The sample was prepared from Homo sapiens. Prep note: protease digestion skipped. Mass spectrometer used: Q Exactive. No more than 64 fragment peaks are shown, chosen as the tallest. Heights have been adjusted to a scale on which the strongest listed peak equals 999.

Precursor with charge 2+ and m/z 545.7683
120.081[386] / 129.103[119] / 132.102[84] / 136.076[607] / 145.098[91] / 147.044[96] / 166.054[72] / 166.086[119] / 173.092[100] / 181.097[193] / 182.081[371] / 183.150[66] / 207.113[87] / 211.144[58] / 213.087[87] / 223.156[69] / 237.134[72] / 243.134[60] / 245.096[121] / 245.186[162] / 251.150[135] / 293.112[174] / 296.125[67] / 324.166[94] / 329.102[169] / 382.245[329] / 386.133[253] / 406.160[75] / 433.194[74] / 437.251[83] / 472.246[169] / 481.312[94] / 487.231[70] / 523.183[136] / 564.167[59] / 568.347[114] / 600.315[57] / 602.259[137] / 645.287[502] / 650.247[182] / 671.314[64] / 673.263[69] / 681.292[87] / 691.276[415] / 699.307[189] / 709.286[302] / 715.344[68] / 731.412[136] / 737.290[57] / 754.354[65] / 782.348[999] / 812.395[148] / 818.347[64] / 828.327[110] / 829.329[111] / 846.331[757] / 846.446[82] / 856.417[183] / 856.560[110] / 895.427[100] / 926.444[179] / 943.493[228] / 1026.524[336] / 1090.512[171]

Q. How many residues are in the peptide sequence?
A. Residue count: 9.

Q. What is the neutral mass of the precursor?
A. Subtract 1.00728 from the m/z and multiply the result by 2: 1089.522 Da.

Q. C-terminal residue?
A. Leucine or isoleucine, symbol L/I.

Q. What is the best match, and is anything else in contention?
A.
1. M(+15.99)PDYSVHIL, 99%

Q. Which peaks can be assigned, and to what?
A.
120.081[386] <n/a> / 129.103[119] <n/a> / 132.102[84] <y1> / 136.076[607] <Y immonium> / 145.098[91] <n/a> / 147.044[96] <n/a> / 166.054[72] <n/a> / 166.086[119] <n/a> / 173.092[100] <n/a> / 181.097[193] <b2-CH4SO> / 182.081[371] <n/a> / 183.150[66] <n/a> / 207.113[87] <n/a> / 211.144[58] <n/a> / 213.087[87] <n/a> / 223.156[69] <n/a> / 237.134[72] <n/a> / 243.134[60] <n/a> / 245.096[121] <b2> / 245.186[162] <y2> / 251.150[135] <n/a> / 293.112[174] <n/a> / 296.125[67] <b3-CH4SO> / 324.166[94] <int(SVH)> / 329.102[169] <n/a> / 382.245[329] <y3> / 386.133[253] <n/a> / 406.160[75] <n/a> / 433.194[74] <n/a> / 437.251[83] <int(SVHI)> / 472.246[169] <y8 2+> / 481.312[94] <y4> / 487.231[70] <int(YSVH)> / 523.183[136] <b4> / 564.167[59] <n/a> / 568.347[114] <y5> / 600.315[57] <n/a> / 602.259[137] <n/a> / 645.287[502] <b6-CH4SO> / 650.247[182] <n/a> / 671.314[64] <n/a> / 673.263[69] <n/a> / 681.292[87] <a6> / 691.276[415] <b6-H2O> / 699.307[189] <int(PDYSVH)> / 709.286[302] <b6> / 715.344[68] <n/a> / 731.412[136] <y6> / 737.290[57] <n/a> / 754.354[65] <n/a> / 782.348[999] <b7-CH4SO> / 812.395[148] <n/a> / 818.347[64] <a7> / 828.327[110] <b7-H2O> / 829.329[111] <b7-H2O 13C> / 846.331[757] <b7> / 846.446[82] <y7> / 856.417[183] <n/a> / 856.560[110] <n/a> / 895.427[100] <b8-CH4SO> / 926.444[179] <n/a> / 943.493[228] <y8> / 1026.524[336] <n/a> / 1090.512[171] <n/a>

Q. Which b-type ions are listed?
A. b2, b4, b6 and b7.

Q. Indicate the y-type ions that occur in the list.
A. y1, y2, y3, y4, y5, y6, y7 and y8.

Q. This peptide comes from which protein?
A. Metal transporter CNNM1 (CNNM1, Q9NRU3), residues 765 to 773.

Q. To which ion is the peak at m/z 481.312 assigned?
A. The peak at m/z 481.312 is the ion y4, which here means the last 4 residues (VHIL), charge 1+.